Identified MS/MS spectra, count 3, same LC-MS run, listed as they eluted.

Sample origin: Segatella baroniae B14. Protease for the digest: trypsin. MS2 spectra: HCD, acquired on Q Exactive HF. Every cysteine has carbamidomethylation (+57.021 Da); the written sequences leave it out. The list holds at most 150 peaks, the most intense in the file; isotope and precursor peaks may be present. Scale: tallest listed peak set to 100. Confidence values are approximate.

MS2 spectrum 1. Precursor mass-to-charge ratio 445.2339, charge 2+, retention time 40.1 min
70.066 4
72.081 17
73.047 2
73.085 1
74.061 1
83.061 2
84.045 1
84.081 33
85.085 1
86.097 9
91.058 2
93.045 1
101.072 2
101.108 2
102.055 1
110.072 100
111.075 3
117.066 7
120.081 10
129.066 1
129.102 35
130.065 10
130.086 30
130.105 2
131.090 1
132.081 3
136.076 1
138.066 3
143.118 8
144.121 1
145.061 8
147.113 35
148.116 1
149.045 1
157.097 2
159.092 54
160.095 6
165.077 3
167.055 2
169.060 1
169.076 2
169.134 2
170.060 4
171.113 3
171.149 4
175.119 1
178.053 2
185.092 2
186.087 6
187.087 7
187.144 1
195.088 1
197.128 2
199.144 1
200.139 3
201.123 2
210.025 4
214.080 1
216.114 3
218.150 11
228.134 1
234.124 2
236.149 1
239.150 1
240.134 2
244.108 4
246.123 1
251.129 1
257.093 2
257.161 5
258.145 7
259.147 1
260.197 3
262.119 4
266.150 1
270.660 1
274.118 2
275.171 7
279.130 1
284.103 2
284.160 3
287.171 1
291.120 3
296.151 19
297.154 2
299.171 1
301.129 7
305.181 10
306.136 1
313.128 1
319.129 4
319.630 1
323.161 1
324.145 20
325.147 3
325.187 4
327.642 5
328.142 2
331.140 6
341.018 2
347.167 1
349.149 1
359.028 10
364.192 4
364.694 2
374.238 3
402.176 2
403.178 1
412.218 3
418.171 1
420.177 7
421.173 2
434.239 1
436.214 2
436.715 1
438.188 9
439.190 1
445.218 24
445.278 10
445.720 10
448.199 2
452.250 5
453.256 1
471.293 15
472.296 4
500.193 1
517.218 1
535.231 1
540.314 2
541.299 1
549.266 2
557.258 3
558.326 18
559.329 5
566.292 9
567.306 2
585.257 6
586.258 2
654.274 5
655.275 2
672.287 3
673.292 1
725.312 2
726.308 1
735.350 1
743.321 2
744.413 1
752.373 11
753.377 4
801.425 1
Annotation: immonium W at 159.09; y1-H2O at 129.10; y1 at 147.11; immonium K-NH3 at 84.08; y1-NH3 at 130.09; y5 at 558.33; immonium V at 72.08; y4 at 471.29; b2 at 145.06; y2 at 275.17; y2-NH3 at 258.15; a2 at 117.07; b3 at 331.14; immonium W M+1 at 160.10; y2-H2O at 257.16; y5 M+1 at 559.33; y6-NH3²⁺ at 364.19; internal PVQ at 325.19; y4 M+1 at 472.30; immonium P at 70.07; y3 at 374.24; internal SPVQ at 412.22; internal SPV at 284.16; immonium Q at 101.07; y6-NH3²⁺ M+1 at 364.69; immonium K at 101.11; y1-H2O M+1 at 130.11; y5-H2O at 540.31; internal SPV-H2O at 266.15; y1 M+1 at 148.12; immonium Q-NH3 at 84.05; y4²⁺ at 236.15; y5-NH3 at 541.30; y1-NH3 M+1 at 131.09; immonium V M+1 at 73.09; y5-H2O²⁺ at 270.66; immonium K-NH3 M+1 at 85.09; b4 at 418.17; y2-NH3 M+1 at 259.15; b3-H2O at 313.13; y7 at 801.43
Top hit: SGWSPVQK with an M+1 precursor
Posterior probability: 99%
Modified residues: none
Theoretical neutral mass: 887.4501 Da
Intensity explained: 41%
From protein: alpha-L-rhamnosidase (PBR_1225, D8DV25)
Species: Segatella baroniae

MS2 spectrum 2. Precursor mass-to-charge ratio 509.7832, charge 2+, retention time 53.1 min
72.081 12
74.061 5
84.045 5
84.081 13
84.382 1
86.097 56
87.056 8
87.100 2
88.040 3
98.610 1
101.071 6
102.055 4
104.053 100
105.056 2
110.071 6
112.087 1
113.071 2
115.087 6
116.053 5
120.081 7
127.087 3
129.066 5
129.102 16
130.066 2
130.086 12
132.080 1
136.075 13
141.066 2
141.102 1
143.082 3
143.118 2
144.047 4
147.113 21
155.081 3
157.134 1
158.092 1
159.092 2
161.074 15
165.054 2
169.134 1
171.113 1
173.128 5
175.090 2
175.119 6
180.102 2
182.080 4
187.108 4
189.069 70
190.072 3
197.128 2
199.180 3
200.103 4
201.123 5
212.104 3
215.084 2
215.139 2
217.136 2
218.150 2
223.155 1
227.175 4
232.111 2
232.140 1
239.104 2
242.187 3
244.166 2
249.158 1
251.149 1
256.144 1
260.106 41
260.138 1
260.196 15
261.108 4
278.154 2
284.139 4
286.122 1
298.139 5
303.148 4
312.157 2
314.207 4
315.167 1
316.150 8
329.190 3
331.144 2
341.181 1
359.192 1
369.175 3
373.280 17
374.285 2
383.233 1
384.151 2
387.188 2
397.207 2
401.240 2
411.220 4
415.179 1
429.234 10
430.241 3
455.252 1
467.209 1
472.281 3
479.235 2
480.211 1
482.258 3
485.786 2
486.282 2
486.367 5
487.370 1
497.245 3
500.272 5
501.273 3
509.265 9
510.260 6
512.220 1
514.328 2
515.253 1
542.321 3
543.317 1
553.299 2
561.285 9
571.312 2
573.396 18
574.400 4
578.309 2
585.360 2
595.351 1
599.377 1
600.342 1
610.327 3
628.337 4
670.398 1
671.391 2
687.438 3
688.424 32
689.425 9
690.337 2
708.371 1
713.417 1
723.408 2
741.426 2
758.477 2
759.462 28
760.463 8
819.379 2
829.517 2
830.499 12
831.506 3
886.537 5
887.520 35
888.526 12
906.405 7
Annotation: immonium M at 104.05; b2 at 189.07; immonium L/I at 86.10; b3 at 260.11; y9 at 887.52; y6 at 688.42; y7 at 759.46; y1 at 147.11; y5 at 573.40; y3 at 373.28; y1-H2O at 129.10; y2 at 260.20; a2 at 161.07; immonium K-NH3 at 84.08; y9 M+1 at 888.53; y1-NH3 at 130.09; y8 at 830.50; internal N(+0.98)SIL at 429.23; y6 M+1 at 689.43; y7 M+1 at 760.46; internal N(+0.98)SI at 316.15; internal GA-CO at 101.07; internal AA-CO at 115.09; internal GA at 129.07; internal SI at 201.12; y4 at 486.37; internal N(+0.98)SI-H2O at 298.14; internal SI-CO at 173.13; y5 M+1 at 574.40; a4 at 303.15; b3 M+1 at 261.11; internal IL at 227.18; internal GAA at 200.10; internal SIL at 314.21; internal AA at 143.08; b2 M+1 at 190.07; y8 M+1 at 831.51; internal IL-CO at 199.18; internal N(+0.98)SIL M+1 at 430.24; y2-H2O at 242.19; immonium M M+1 at 105.06; y6-NH3 at 671.39; y3 M+1 at 374.29; b4 at 331.14; internal AN(+0.98)SI at 387.19; a3 at 232.11; immonium L/I M+1 at 87.10; y4 M+1 at 487.37
Top hit: MGAAN(+0.98)SILIK
Posterior probability: 99%
Modified residues: deamidation on N5
Theoretical neutral mass: 1017.5529 Da
Intensity explained: 69%
From protein: Enolase (eno, D8E0G3)
Species: Segatella baroniae

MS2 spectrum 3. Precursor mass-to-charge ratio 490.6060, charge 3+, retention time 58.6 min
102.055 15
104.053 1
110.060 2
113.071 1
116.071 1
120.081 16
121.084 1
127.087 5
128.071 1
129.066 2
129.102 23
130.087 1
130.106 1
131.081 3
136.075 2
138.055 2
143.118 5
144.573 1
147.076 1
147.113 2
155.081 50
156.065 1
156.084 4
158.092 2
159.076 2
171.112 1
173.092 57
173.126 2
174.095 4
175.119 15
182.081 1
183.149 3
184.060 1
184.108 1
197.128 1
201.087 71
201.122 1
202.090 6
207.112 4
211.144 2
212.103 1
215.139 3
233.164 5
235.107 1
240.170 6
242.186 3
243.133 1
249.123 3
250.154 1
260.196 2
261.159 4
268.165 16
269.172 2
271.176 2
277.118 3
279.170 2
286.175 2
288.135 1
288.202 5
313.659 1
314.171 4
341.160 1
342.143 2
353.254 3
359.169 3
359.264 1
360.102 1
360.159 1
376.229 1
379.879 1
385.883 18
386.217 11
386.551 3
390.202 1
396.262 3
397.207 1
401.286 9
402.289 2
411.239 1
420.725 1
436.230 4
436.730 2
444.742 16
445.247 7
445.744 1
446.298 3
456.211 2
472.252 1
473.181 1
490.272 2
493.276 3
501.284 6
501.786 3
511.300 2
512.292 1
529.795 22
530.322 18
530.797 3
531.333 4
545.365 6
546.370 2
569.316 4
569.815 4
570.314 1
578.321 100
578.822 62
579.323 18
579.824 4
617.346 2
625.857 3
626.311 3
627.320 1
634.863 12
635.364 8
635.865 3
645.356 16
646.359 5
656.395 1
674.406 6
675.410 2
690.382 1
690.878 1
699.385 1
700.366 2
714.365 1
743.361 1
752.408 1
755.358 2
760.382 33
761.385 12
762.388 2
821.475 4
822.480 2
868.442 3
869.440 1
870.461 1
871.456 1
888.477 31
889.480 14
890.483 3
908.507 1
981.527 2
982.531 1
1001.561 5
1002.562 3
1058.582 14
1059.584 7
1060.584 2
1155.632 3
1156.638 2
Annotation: y10²⁺ at 578.32; b2 at 201.09; y10²⁺ M+1 at 578.82; a2 at 173.09; internal PG at 155.08; y6 at 760.38; y7 at 888.48; y9²⁺ at 529.80; y10³⁺ at 385.88; y10²⁺ M+2 at 579.32; internal LPG at 268.17; y7²⁺ at 444.74; y5 at 645.36; immonium E at 102.06; y1 at 175.12; y7 M+1 at 889.48; y9 at 1058.58; y6 M+1 at 761.39; y11²⁺ at 634.86; y10³⁺ M+1 at 386.22; y3 at 401.29; y11²⁺ M+1 at 635.36; y9 M+1 at 1059.58; y7²⁺ M+1 at 445.25; y8²⁺ at 501.28; b2 M+1 at 202.09; internal GI-CO at 143.12; y8 at 1001.56; y2 at 288.20; internal PG-CO at 127.09; y5 M+1 at 646.36; y10-H2O²⁺ at 569.32; y7-NH3²⁺ at 436.23; a2 M+1 at 174.10; y10-H2O²⁺ M+1 at 569.82; internal PG M+1 at 156.08; b3 at 314.17; y10²⁺ M+3 at 579.82; y10³⁺ M+2 at 386.55; y7 M+2 at 890.48; internal EL-CO at 215.14; y8²⁺ M+1 at 501.79; y11-H2O²⁺ at 625.86; internal PGIK at 396.26; y8 M+1 at 1002.56; internal PGIKDD at 626.31; y10 at 1155.63; internal LP-CO at 183.15; y11²⁺ M+2 at 635.87; internal IK at 242.19; y2-NH3 at 271.18; y6 M+2 at 762.39; internal LP at 211.14; y3 M+1 at 402.29; y9 M+2 at 1060.58; y7-NH3²⁺ M+1 at 436.73; precursor³⁺ at 490.27; a3 at 286.18; y10 M+1 at 1156.64; y1-NH3 at 158.09; y12-H2O²⁺ at 690.38; y6-NH3 at 743.36; y7²⁺ M+2 at 445.74; y7-NH3 at 871.46; internal EL at 243.13; internal ELPG at 397.21; y12-H2O²⁺ M+1 at 690.88; y7-H2O at 870.46; internal DDE at 360.10; y10-H2O²⁺ M+2 at 570.31; internal GI at 171.11; y12²⁺ at 699.39
Top hit: AELPGIKDDELIR with an M+1 precursor
Posterior probability: 99%
Modified residues: none
Theoretical neutral mass: 1467.7933 Da
Intensity explained: 79%
From protein: Pullulanase, type I (pulA, D8DXY8)
Species: Segatella baroniae